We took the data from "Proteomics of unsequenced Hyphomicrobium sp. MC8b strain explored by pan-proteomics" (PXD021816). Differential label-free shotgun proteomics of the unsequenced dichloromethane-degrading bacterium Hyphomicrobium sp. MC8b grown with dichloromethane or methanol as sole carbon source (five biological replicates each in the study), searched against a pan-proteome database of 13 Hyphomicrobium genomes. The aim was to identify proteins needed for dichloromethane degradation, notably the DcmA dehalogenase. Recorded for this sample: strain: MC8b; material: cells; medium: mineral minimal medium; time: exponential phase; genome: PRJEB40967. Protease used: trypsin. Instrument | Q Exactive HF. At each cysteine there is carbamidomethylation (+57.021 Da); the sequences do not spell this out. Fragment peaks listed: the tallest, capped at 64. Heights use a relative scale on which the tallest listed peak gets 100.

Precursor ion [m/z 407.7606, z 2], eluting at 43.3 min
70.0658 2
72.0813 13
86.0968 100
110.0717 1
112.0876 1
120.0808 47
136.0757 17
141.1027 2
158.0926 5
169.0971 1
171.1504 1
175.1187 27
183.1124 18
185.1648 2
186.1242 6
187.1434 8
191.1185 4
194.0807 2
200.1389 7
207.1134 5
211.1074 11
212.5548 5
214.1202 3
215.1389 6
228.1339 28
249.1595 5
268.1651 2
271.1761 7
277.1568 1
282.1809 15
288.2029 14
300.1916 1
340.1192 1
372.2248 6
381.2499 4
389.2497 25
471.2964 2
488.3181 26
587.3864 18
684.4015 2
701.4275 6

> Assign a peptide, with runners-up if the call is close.
- LNVVTLR (0.99)

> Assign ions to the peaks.
175.12,y1
288.20,y2
389.25,y3
488.32,y4
587.39,y5
701.43,y6
228.13,b2
158.09,y1-NH3
271.18,y2-NH3
372.22,y3-NH3
471.30,y4-NH3
684.40,y6-NH3
211.11,b2-NH3
200.14,a2
186.12,int. NV-CO
187.14,int. TL-CO
214.12,int. NV
215.14,int. TL
282.18,int. VVT-H2O
300.19,int. VVT
72.08,immonium V
86.10,immonium L/I
112.09,immonium R-NH3

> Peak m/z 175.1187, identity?
It is y1 at m/z 175.1187: the last residue (R), charge 1+.